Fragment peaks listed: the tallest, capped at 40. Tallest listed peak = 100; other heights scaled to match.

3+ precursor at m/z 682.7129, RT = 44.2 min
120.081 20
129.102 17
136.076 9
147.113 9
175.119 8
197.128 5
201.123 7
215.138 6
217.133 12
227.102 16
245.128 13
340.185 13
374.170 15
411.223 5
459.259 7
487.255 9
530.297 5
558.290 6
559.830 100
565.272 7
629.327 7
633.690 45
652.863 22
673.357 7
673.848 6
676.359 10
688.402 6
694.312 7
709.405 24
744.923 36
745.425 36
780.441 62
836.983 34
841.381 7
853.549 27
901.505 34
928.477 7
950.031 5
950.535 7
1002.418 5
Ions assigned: 120.081 F immonium, 175.119 y1, 217.133 a2, 227.102 int PE, 245.128 b2, 340.185 int PEL, 374.170 b3, 411.223 int PELA, 459.259 a4, 487.255 b4, 530.297 a5, 558.290 b5, 559.830 y9(2+), 629.327 b6, 633.690 y17(3+), 652.863 y11(2+), 709.405 y12(2+), 744.923 y13(2+), 745.425 y13(2+) isotope, 780.441 y14(2+), 836.983 y15(2+), 901.505 y16(2+), 928.477 b9, 950.031 y17(2+), 950.535 y17(2+) isotope
First choice: FPELAALADPHAQLLQRR
Confidence: 0.99
PTMs: none | Mass error: -0.1 ppm | Explained intensity: 80% | Measured neutral mass: 2045.117 Da | Order not shown by the fragments: A8-D9, P10-R17

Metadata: Recorded for this sample: run type: standard. Fragmentation: HCD. Sample: chemically synthesised peptides.